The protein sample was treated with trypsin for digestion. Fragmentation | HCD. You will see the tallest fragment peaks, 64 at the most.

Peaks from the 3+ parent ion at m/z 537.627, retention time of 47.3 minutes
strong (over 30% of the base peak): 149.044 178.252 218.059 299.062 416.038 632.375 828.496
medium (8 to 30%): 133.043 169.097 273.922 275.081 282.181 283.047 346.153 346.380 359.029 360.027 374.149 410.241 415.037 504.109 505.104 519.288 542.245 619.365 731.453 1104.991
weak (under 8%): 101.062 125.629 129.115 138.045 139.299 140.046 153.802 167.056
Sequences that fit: {"[Carbamidomethyl]-C[Carbamidomethyl]GVPAIQPVLSGLSR": "90%"}
Matched intensity: 42%
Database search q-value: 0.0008
Measured neutral mass: 1609.859 Da
Stretches of unproven order: P4-A5, I6-Q7, P8-V9, S11-R15
Ion assignments: imm(R) = 129.12, imm(C(cam)) = 133.04, b1 = 218.06, b2 = 275.08, internal PAI = 282.18, a3 = 346.15, b3 = 374.15, internal PAIQ = 410.24, y5 = 519.29, b5 = 542.25, y12^2+ = 619.37, y6 = 632.38, y8 = 828.50